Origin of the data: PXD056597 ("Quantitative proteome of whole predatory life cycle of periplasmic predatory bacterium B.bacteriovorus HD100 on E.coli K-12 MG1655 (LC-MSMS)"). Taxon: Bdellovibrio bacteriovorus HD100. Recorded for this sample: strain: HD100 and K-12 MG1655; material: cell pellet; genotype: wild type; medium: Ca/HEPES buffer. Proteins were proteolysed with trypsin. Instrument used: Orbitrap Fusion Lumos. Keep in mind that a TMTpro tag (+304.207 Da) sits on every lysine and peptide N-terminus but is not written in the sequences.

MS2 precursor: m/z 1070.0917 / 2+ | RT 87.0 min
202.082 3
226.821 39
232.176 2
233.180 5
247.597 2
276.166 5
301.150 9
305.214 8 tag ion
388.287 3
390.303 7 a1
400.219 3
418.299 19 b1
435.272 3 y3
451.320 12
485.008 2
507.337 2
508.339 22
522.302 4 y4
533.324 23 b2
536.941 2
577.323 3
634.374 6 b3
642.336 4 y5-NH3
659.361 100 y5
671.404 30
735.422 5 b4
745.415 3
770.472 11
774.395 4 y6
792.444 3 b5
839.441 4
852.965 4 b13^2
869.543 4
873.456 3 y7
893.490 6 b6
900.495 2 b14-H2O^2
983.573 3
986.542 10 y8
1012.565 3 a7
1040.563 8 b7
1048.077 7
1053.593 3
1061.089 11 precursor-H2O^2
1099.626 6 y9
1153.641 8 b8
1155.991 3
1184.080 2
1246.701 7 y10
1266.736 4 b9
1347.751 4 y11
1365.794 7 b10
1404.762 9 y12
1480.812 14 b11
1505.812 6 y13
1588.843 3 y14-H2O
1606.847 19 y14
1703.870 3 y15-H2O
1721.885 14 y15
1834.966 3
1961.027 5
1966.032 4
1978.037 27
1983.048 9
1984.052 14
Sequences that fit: {"LDTTGTFILVDHSIFR": 0.99}
Molecular formula: C92[13C]7H156N22[15N]2O28
Theoretical neutral mass: 2138.1696 Da
Explained intensity: 58%
Protein match: Copper-containing nitrite reductase (Bd2608, Q6MK08)
Protein positions: 293-308
Observed mass: 2138.169 Da
Order taken from the database: I14-R16